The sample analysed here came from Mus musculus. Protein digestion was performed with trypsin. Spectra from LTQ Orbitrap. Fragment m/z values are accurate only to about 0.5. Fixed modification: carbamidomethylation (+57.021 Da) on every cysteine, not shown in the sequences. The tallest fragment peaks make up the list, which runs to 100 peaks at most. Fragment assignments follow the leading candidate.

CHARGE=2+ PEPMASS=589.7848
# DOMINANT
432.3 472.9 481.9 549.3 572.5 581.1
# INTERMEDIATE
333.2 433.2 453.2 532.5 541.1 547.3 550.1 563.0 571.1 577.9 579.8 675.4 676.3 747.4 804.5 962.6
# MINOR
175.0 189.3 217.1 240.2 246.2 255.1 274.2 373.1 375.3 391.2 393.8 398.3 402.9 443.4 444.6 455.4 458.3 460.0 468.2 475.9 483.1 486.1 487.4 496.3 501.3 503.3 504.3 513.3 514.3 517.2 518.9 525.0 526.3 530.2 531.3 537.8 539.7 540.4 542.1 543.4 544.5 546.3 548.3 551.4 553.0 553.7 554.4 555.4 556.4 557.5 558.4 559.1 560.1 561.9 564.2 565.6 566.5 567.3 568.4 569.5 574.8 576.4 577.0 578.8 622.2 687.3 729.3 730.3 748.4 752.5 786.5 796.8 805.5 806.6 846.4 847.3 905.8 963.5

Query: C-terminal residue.
R (arginine).

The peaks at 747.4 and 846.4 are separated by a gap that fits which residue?
The separation is 99.0, consistent with valine (V) at residue mass 99.1.

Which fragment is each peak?
| m/z | ion |
|---|---|
| 333.2 | y3 |
| 432.3 | y4 |
| 547.3 | y5 |
| 675.4 | y6 |
| 804.5 | y7 |
| 453.2 | y8^2 |
| 962.6 | y9 |
| 481.9 | y9^2 |
| 217.1 | b2 |
| 504.3 | b5 |
| 747.4 | b7 |
| 846.4 | b8 |
| 530.2 | y5-17 |
| 472.9 | y9-18^2 |
| 581.1 | p-18^2 |
| 433.2 | y4 M+1 |
| 548.3 | y5 M+1 |
| 676.3 | y6 M+1 |
| 748.4 | b7 M+1 |
| 805.5 | y7 M+1 |
| 963.5 | y9 M+1 |

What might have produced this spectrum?
SEGTEKDVSAR, 99%

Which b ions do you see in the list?
b2, b5, b7 and b8.

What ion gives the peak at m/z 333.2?
The signal at m/z 333.2 corresponds to y3, namely the last 3 residues (SAR), charge 1+.

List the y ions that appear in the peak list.
y3, y4, y5, y6, y7, y8 and y9.

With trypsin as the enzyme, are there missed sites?
The missed-cleavage count is 1, with no cut after K6.